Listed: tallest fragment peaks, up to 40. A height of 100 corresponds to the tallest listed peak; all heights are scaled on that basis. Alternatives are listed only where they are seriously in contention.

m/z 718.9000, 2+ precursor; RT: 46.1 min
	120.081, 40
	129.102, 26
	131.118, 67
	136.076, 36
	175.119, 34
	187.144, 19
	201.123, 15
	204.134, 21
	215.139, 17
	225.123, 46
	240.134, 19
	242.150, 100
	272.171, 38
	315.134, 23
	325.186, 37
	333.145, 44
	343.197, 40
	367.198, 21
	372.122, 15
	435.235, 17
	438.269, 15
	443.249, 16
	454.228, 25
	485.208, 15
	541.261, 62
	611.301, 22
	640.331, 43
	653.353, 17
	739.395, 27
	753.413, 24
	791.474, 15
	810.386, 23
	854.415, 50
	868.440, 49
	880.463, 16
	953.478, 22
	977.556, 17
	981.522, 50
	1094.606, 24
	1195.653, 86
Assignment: IQTLLDIVSSYGK (prob. 90%)
Calculated monoisotopic mass: 1435.7922 Da | Bond coverage: 10 of 12 | Source protein: Beta-hexosaminidase subunit alpha (HEXA, P06865) | Observed mass: 1435.785 Da
Fragment annotation: 204.134 [y2], 367.198 [y3], 454.228 [y4], 541.261 [y5], 640.331 [y6], 753.413 [y7], 868.440 [y8], 981.522 [y9], 1094.606 [y10], 1195.653 [y11], 242.150 [b2], 343.197 [b3], 129.102 [y1-H2O], 653.353 [y12-H2O 2+], 225.123 [b2-NH3], 325.186 [b3-H2O], 438.269 [b4-H2O], 187.144 [internal TL-CO], 215.139 [internal TL], 443.249 [internal TLLD], 136.076 [immonium Y]

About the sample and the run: Organism of origin: Homo sapiens. Experimental condition: material: urine; clinical group: healthy; extract: protein fraction (ultrafiltration retentate, digested); fraction: fraction 3-5; method: LC-MS/MS, Q Exactive. Ion dissociation was performed by HCD.